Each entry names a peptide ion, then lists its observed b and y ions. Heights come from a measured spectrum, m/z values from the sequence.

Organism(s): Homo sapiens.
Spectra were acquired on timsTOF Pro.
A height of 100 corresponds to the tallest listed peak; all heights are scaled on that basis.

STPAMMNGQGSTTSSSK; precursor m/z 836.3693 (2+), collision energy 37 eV
* 357.177;100 <b4>
* 408.209;38 <y4>
* 488.217;43 <b5>
* 509.257;60 <y5>
* 733.301;24 <b7>
* 754.358;61 <y8>
* 882.416;42 <y9>
* 939.438;39 <y10>
* 1053.481;50 <y11>
* 1163.482;41 <b12>
* 1184.521;44 <y12>

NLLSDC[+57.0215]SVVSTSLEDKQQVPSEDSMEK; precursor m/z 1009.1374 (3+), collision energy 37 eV
* 228.134;65 <b2>
* 341.218;45 <b3>
* 428.250;100 <b4>
* 609.255;58 <y5>
* 703.308;45 <b6>
* 703.335;70 <y12²⁺>
* 738.297;54 <y6>
* 760.849;58 <y13²⁺>
* 790.340;49 <b7>
* 825.370;16 <y14²⁺>
* 889.408;32 <b8>
* 922.382;72 <y8>
* 925.428;41 <y16²⁺>
* 1019.468;59 <y18²⁺>
* 1021.451;31 <y9>
* 1052.515;89 <b19²⁺>
* 1069.002;58 <y19²⁺>
* 1149.509;71 <y10>
* 1162.052;39 <y21²⁺>
* 1242.067;33 <y22²⁺>
* 1299.581;36 <y23²⁺>
* 1343.097;43 <y24²⁺>
* 1399.639;35 <y25²⁺>
* 1520.690;17 <y13>

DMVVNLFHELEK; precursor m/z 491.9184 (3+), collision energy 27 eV
* 389.239;47 <y3>
* 515.272;41 <y8²⁺>
* 518.282;33 <y4>
* 564.806;100 <y9²⁺>
* 655.341;20 <y5>
* 802.409;38 <y6>
* 915.493;29 <y7>
* 1029.536;57 <y8>

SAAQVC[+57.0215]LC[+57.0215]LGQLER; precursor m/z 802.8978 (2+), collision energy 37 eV
* 230.114;23 <b3>
* 304.162;20 <y2>
* 358.172;15 <b4>
* 417.246;96 <y3>
* 457.241;100 <b5>
* 545.304;57 <y4>
* 602.326;49 <y5>
* 617.271;29 <b6>
* 715.410;17 <y6>
* 730.355;31 <b7>
* 875.440;66 <y7>
* 890.386;14 <b8>
* 988.524;64 <y8>
* 1003.470;16 <b9>
* 1060.491;16 <b10>
* 1148.555;87 <y9>
* 1247.624;26 <y10>
* 1301.634;16 <b12>
* 1375.682;13 <y11>

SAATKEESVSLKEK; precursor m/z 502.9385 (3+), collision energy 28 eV
* 259.171;89 <y4²⁺>
* 276.155;38 <y2>
* 302.687;85 <y5²⁺>
* 395.737;68 <y7²⁺>
* 404.250;15 <y3>
* 517.334;52 <y4>
* 524.780;81 <y9²⁺>
* 588.299;47 <b6>
* 588.827;84 <y10²⁺>
* 604.366;87 <y5>
* 639.351;47 <y11²⁺>
* 674.870;64 <y12²⁺>
* 703.435;52 <y6>
* 710.388;100 <y13²⁺>
* 717.341;21 <b7>
* 790.467;24 <y7>
* 804.373;30 <b8>
* 903.442;24 <b9>
* 919.509;36 <y8>
* 1048.552;30 <y9>

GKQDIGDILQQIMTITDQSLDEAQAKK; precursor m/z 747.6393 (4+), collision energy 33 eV
* 314.182;18 <b3>
* 346.245;28 <y3>
* 395.209;61 <y7²⁺>
* 414.217;64 <b8²⁺>
* 429.209;12 <b4>
* 470.759;58 <b9²⁺>
* 474.303;65 <y4>
* 495.267;28 <y9²⁺>
* 534.788;49 <b10²⁺>
* 542.293;25 <b5>
* 545.341;73 <y5>
* 598.817;64 <b11²⁺>
* 599.315;39 <b6>
* 616.810;39 <y11²⁺>
* 655.359;37 <b12²⁺>
* 667.333;32 <y12²⁺>
* 674.383;49 <y6>
* 714.342;44 <b7>
* 723.875;62 <y13²⁺>
* 774.399;54 <y14²⁺>
* 789.410;23 <y7>
* 827.426;33 <b8>
* 839.919;100 <y15²⁺>
* 896.461;37 <y16²⁺>
* 902.494;32 <y8>
* 940.510;14 <b9>
* 960.491;47 <y17²⁺>
* 989.526;12 <y9>
* 1024.520;29 <y18²⁺>
* 1117.585;30 <y10>
* 1196.627;21 <b11>
* 1232.612;68 <y11>
* 1309.711;9 <b12>
* 1333.659;49 <y12>
* 1446.743;11 <y13>

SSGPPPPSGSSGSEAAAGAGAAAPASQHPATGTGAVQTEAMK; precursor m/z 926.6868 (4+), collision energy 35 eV
* 439.226;42 <y8²⁺>
* 941.460;36 <y19²⁺>
* 1012.497;30 <y21²⁺>
* 1048.016;41 <y22²⁺>
* 1076.526;100 <y23²⁺>
* 1353.592;36 <b16>

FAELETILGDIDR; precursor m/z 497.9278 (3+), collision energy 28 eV
* 403.230;61 <y3>
* 518.257;94 <y4>
* 575.278;73 <y5>
* 590.282;100 <b5>
* 688.362;81 <y6>
* 902.494;99 <y8>

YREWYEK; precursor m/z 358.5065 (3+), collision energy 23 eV
* 276.155;100 <y2>
* 320.172;40 <b2>
* 439.219;71 <y3>
* 449.214;35 <b3>
* 455.725;32 <y6²⁺>
* 625.298;67 <y4>
* 635.294;28 <b4>
* 754.341;68 <y5>

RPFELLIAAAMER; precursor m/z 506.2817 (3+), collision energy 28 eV
* 378.724;41 <b6²⁺>
* 401.230;37 <b3>
* 435.202;37 <y3>
* 435.266;10 <b7²⁺>
* 494.286;18 <y9²⁺>
* 506.239;62 <y4>
* 530.272;65 <b4>
* 577.276;100 <y5>
* 643.356;65 <b5>
* 648.313;28 <y6>
* 756.440;27 <b6>
* 761.397;12 <y7>
* 869.524;30 <b7>
* 940.561;11 <b8>